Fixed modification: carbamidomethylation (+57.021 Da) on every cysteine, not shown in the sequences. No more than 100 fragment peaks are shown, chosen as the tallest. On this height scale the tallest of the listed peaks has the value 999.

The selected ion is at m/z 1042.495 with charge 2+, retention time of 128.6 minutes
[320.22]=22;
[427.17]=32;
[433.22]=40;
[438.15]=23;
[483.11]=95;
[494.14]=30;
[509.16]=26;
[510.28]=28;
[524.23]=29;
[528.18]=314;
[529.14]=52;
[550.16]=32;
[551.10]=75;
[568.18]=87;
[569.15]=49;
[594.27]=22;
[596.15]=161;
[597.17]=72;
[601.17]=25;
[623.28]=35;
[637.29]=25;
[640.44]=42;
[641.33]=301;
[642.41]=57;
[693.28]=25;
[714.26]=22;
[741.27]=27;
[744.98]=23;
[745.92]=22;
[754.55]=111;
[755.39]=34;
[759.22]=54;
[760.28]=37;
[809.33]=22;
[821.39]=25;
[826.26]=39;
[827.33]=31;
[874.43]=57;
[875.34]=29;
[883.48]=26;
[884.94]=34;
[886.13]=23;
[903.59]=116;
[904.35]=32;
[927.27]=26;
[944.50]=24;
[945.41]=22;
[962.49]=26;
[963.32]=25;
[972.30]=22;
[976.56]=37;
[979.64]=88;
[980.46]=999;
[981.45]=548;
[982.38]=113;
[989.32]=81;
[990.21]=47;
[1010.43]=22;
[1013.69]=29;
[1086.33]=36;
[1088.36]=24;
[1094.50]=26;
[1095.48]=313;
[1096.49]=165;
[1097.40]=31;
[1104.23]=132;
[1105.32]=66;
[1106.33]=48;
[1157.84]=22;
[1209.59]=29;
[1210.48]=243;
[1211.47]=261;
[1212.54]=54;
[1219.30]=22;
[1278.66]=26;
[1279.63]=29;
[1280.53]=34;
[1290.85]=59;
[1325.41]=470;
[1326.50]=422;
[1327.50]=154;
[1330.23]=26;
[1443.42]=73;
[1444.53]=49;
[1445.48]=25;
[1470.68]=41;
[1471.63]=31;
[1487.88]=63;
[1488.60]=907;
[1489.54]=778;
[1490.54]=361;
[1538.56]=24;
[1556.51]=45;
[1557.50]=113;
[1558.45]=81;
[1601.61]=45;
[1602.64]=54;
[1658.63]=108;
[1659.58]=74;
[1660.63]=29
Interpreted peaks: 427.17 is y3, 483.11 is b4, 510.28 is y4-H2O, 528.18 is y4, 529.14 is y4 13C, 568.18 is a5, 596.15 is b5, 597.17 is b5 13C, 623.28 is y5-H2O, 641.33 is y5, 642.41 is y5 13C, 741.27 is b6-H2O, 754.55 is y6, 755.39 is y6 13C, 759.22 is b6, 883.48 is y7, 903.59 is y15²⁺, 962.49 is y8-H2O, 980.46 is y8, 981.45 is y8 13C, 989.32 is b8, 990.21 is b8 13C, 1086.33 is b9-H2O, 1095.48 is y9, 1096.49 is y9 13C, 1104.23 is b9, 1105.32 is b9 13C, 1210.48 is y10, 1325.41 is y11, 1326.50 is y11 13C, 1443.42 is b12, 1444.53 is b12 13C, 1470.68 is y12-H2O, 1488.60 is y12, 1489.54 is y12 13C, 1538.56 is b13-H2O, 1556.51 is b13, 1601.61 is y13, 1602.64 is y13 13C, 1658.63 is y14, 1659.58 is y14 13C
Candidate sequences: {"YDFGIYDDDPEIITLER(+10.01)": 0.99}
Modified residues: a heavy SILAC label on R17
Monoisotopic mass: 2082.9661 Da
Share of listed intensity explained: 72%
Cleavages seen: 13 of 16
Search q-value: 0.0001
Protein: DnaJ homolog subfamily C member 10 (DNAJC10, Q8IXB1)
Organism: Homo sapiens

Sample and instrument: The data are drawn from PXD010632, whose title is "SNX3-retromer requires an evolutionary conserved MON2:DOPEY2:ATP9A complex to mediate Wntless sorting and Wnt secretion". The sample comes from Homo sapiens. The sample: strain: RPE-1; material: cell lysate; extract: GFP nanotrap immunoprecipitation; silac channels: GFP (light), GFP-SNX3 (medium), GFP-SNX12 (heavy). Digestion enzyme: trypsin. Fragmentation was carried out by CID, with LTQ Orbitrap Velos as the instrument. Fragment masses are of low resolution, good to about 0.5 m/z.